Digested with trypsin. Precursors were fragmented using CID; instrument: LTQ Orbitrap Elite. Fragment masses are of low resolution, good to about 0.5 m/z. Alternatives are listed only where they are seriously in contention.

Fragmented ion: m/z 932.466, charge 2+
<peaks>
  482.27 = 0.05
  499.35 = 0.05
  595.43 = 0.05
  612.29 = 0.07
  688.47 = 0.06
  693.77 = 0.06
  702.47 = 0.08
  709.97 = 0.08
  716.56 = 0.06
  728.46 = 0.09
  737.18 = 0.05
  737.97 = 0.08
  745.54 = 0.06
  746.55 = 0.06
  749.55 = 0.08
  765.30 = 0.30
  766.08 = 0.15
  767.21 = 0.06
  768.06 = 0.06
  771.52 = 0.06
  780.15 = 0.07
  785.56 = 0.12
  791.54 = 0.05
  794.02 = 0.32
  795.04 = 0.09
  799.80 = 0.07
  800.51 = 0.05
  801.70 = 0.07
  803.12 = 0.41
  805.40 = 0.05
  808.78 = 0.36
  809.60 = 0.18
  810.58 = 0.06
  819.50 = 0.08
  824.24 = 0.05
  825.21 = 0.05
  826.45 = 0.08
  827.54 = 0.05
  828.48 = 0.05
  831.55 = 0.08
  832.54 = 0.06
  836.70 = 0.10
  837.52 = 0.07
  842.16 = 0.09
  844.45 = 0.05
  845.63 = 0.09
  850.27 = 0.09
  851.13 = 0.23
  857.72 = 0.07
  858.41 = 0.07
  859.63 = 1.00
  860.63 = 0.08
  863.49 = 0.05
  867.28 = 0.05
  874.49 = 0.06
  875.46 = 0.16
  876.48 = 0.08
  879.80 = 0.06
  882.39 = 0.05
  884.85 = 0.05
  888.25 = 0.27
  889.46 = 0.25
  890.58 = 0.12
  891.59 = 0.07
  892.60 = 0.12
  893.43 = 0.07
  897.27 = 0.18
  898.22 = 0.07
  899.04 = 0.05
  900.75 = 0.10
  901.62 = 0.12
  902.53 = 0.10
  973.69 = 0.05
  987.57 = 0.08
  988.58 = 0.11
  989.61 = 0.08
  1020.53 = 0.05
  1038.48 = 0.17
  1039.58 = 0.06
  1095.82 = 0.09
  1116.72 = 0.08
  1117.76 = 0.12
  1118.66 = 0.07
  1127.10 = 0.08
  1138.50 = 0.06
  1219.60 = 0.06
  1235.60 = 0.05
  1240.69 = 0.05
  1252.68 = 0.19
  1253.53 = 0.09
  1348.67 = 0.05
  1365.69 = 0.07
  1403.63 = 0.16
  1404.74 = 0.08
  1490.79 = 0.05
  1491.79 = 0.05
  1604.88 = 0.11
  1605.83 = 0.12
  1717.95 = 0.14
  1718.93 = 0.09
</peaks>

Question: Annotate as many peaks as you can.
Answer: b(5)-17 = 482.27, b(5) = 499.35, b(6)-17 = 595.43, b(12)^2+ = 702.47, b(14)-18^2+ = 794.02, b(14)^2+ = 803.12, b(8) = 826.45, b(8) M+1 = 827.54, y(14)-18^2+ = 831.55, y(7)-17 = 858.41, b(15)^2+ = 859.63, y(7) = 875.46, y(7) M+1 = 876.48, y(15)^2+ = 897.27, b(9) = 989.61, y(8)-18 = 1020.53, y(8) = 1038.48, y(8) M+1 = 1039.58, y(10)-17 = 1235.60, b(11) = 1240.69, y(10) = 1252.68, y(10) M+1 = 1253.53, y(11)-17 = 1348.67, y(11) = 1365.69, b(12) = 1403.63, b(12) M+1 = 1404.74, b(13) = 1490.79, b(13) M+1 = 1491.79, b(14) = 1604.88, b(14) M+1 = 1605.83, b(15) = 1717.95, b(15) M+1 = 1718.93

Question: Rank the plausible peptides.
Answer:
* ALSNLIDVYHNYSNIQ, firm

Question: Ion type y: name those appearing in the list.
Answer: y7, y8, y10, y11 and y15.

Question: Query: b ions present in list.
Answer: b5, b8, b9, b11, b12, b13, b14 and b15.